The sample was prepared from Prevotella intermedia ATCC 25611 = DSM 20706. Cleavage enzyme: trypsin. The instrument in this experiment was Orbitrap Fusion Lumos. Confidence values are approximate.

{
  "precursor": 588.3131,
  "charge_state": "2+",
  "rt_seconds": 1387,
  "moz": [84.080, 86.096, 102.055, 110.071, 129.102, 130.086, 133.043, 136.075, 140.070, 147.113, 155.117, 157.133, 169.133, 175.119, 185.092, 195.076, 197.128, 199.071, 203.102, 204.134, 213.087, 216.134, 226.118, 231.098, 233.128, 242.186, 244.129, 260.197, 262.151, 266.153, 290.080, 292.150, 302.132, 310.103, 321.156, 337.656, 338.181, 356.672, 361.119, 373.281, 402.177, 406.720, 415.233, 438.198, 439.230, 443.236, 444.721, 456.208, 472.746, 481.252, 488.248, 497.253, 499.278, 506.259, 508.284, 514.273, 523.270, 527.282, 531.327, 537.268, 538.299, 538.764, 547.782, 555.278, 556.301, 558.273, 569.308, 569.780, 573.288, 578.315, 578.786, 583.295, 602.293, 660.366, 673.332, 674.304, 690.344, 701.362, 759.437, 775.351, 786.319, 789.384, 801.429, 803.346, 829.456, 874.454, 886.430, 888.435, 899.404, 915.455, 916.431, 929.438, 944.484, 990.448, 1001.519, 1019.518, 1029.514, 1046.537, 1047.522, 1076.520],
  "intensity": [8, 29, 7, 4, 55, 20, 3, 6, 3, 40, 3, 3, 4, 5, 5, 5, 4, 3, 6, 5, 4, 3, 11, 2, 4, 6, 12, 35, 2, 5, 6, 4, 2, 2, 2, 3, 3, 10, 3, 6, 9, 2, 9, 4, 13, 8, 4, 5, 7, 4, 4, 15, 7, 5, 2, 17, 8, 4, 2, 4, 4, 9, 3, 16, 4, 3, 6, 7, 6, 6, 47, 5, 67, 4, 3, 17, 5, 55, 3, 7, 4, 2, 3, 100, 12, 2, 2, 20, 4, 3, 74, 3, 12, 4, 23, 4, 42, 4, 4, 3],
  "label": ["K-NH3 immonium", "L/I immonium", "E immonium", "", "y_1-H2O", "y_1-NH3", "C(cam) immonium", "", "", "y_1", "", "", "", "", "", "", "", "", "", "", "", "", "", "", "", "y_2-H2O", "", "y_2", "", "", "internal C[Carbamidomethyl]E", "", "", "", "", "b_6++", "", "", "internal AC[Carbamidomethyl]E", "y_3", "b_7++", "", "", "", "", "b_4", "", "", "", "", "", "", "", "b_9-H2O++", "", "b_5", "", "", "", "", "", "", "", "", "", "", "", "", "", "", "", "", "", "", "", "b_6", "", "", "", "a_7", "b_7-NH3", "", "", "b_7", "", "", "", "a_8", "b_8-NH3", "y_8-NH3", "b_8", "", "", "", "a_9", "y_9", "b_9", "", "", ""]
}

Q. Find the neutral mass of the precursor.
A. Neutral mass: 1174.612 Da; formula: (m/z − 1.00728) × 2.

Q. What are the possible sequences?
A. RSAQAC[Carbamidomethyl]EILK
Confidence in the match: 0.99

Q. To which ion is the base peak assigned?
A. The annotation at m/z 803.346 is b_7, which stands for the first 7 residues (RSAQACE), charge 1+.